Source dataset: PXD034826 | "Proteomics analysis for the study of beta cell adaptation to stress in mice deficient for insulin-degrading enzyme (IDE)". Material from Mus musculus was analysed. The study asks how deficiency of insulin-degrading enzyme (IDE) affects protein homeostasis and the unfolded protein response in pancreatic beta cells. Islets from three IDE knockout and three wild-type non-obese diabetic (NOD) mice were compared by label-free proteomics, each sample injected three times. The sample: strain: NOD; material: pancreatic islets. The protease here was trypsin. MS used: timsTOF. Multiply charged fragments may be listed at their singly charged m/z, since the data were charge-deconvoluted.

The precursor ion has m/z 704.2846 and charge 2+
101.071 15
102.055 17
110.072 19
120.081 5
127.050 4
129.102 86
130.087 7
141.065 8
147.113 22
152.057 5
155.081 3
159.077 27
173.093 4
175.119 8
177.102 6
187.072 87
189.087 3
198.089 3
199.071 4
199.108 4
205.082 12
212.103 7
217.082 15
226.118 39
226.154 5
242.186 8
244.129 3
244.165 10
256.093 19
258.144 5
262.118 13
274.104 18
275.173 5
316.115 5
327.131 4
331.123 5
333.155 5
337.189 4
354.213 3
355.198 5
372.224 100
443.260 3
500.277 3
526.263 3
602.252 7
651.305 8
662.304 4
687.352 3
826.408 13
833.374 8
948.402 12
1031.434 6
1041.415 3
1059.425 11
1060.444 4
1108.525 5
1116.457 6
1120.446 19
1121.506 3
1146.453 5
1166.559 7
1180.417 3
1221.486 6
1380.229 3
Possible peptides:
1. GETGDDGRDGVGSEG [99%]
PTMs: none; Molecular formula: C52H82N18O28; Calculated mass: 1406.5546 Da; Precursor error: +0.0 ppm; Cleavages seen: 7 of 14; Taxon: Mus musculus; Peptide ends: one end was not made by the enzyme
Annotated peaks: 102.055: Imm-E, 159.077: a2+, 187.072: b2+, 205.082: y2+, 226.118: internal-VGS-H2O, 244.129: internal-VGS, 274.104: y3-H2O+, 327.131: b4-H2O+, 331.123: y4-H2O+, 602.252: b13++, 833.374: y9+, 948.402: y10+, 1031.434: a11+, 1041.415: b11-H2O+, 1059.425: b11+, 1116.457: b12+, 1120.446: y12+, 1221.486: y13+